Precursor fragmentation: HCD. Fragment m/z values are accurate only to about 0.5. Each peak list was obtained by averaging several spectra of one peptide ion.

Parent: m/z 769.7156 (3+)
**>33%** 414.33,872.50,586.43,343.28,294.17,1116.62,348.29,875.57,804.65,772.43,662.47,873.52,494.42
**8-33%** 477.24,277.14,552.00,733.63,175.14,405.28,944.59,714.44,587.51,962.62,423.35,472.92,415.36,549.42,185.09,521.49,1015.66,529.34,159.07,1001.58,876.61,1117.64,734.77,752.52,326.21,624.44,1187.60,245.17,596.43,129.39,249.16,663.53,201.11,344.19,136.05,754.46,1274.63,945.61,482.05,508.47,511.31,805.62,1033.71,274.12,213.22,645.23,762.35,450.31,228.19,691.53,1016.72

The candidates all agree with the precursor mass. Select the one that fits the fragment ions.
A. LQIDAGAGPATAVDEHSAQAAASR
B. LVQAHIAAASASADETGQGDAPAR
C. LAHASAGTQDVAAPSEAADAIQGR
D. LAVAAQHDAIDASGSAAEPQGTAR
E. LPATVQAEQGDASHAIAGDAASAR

It's B: LVQAHIAAASASADETGQGDAPAR.

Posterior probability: 99%
Ions assigned:
- 175.14: y1
- 213.22: b2
- 228.19: y2-18
- 326.21: y3-17
- 343.28: y3
- 414.33: y4
- 415.36: y4 isotope
- 482.05: b10(2+)
- 511.31: y5-18
- 529.34: y5
- 549.42: b5
- 552.00: b12-18(2+)
- 586.43: y6
- 587.51: y6 isotope
- 596.43: b13(2+)
- 662.47: b6
- 663.53: b6 isotope
- 714.44: y7
- 733.63: b7
- 752.52: y16(2+)
- 754.46: y8-17
- 804.65: b8
- 805.62: b8 isotope
- 872.50: y9
- 873.52: y9 isotope
- 875.57: b9
- 876.61: b9 isotope
- 944.59: b10-18
- 962.62: b10
- 1001.58: y10
- 1015.66: b11-18
- 1016.72: b11-18 isotope
- 1033.71: b11
- 1116.62: y11
- 1117.64: y11 isotope
- 1187.60: y12
- 1274.63: y13